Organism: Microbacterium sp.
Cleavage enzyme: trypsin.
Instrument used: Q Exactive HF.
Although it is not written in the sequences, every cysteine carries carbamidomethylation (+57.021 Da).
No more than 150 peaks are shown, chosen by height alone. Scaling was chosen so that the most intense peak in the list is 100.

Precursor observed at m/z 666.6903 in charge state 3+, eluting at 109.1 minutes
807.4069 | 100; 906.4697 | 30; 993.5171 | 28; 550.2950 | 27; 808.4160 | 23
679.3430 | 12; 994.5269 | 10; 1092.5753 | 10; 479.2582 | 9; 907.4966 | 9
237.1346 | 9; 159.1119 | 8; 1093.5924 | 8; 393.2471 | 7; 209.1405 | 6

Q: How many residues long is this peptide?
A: The peptide has 18 residues.

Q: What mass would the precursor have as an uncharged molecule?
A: Neutral mass: 1997.049 Da; formula: (m/z − 1.00728) × 3.

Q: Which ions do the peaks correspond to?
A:
393.2471	y3 +FVK
993.5171	y9
237.1346	b2 +HV
479.2582	b4 +EL
550.2950	b5 +A
679.3430	b6 +E
807.4069	b7 +Q
906.4697	b8 +V
1092.5753	b10 +VS
209.1405	a2
808.4160	b7+i
994.5269	y9+i

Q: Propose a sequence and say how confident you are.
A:
- HVELAEQVVSVGEEVFVK [secure]